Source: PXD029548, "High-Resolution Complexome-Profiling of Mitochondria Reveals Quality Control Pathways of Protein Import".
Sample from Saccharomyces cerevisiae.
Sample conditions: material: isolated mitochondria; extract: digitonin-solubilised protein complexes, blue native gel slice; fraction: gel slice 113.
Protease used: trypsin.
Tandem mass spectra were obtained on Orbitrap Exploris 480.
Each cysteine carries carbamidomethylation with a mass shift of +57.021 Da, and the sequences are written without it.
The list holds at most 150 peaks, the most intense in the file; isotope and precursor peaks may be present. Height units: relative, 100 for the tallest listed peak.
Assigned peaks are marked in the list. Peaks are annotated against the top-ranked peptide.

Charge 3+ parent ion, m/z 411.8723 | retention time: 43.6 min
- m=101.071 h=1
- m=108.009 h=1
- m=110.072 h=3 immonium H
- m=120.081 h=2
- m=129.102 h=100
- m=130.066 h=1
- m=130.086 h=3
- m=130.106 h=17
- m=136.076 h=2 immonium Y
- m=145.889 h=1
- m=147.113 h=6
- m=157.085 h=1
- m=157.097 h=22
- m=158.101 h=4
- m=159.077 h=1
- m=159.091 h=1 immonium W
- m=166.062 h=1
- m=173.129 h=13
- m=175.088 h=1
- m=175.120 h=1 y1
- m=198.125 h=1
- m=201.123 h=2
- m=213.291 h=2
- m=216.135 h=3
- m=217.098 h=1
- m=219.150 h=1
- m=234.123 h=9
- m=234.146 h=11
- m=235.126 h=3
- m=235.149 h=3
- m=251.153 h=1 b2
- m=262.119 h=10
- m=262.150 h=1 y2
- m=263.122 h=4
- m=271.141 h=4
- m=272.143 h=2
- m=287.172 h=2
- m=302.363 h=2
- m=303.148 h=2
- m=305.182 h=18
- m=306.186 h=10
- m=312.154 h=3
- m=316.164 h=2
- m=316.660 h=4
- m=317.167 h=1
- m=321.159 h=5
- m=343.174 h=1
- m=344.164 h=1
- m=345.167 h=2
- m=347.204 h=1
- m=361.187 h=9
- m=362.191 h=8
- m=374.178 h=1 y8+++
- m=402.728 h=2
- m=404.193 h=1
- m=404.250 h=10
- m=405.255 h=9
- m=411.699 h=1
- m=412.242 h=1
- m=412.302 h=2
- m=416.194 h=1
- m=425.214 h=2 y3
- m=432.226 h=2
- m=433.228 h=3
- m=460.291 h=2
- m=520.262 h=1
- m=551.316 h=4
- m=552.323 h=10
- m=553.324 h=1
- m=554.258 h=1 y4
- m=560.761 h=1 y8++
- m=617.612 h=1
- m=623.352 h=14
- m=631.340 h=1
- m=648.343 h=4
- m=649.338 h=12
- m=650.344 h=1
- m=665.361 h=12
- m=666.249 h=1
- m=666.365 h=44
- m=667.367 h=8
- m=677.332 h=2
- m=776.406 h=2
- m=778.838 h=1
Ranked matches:
* IHWDKEYSR: 0.90
Theoretical neutral mass: 1232.5938 Da | Explained intensity: 3% | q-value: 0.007 | Protein match: Hydroxyacyl-thioester dehydratase type 2, mitochondrial (HTD2, P38790) | Protein positions: 190-198 | Taxon: Saccharomyces cerevisiae | Precursor neutral mass: 1232.595 Da | Order taken from the database: W3-K5
Looks chimeric with: GVNFVASK/2 at m/z 411.23, with 147.113 [y1] | 157.097 [b2] | 234.146 [y2] | 271.141 [b3] | 305.182 [y3] | 404.250 [y4] | 551.316 [y5] | 665.361 [y6]